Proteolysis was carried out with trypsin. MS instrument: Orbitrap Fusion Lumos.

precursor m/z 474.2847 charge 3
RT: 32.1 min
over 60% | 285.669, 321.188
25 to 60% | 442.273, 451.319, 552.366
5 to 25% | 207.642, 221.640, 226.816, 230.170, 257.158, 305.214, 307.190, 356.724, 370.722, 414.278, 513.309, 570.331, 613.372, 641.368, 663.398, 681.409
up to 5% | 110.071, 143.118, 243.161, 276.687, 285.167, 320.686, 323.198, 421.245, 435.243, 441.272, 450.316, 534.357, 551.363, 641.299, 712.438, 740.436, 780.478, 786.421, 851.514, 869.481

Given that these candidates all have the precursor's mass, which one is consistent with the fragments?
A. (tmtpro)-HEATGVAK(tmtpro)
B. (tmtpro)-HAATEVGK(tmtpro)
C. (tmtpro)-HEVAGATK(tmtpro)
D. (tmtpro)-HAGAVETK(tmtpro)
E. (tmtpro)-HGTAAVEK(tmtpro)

Option D, (tmtpro)-HAGAVETK(tmtpro). b and y ions with a match: 3 for A, 5 for B, 7 for C, 18 for D and 4 for E.

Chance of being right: 99%
Fragment matches: y1 451.319, y2 552.366, y2++ 276.687, y3 681.409, y4 780.478, y5 851.514, b1 442.273, b1++ 221.640, b2 513.309, b2++ 257.158, b3 570.331, b3++ 285.669, b4 641.368, b4++ 321.188, b5 740.436, b5++ 370.722, b6 869.481, b6++ 435.243, y2-H2O 534.357, y3-H2O 663.398, a1 414.278, a4 613.372, a5 712.438, H immonium 110.071, tag ion 305.214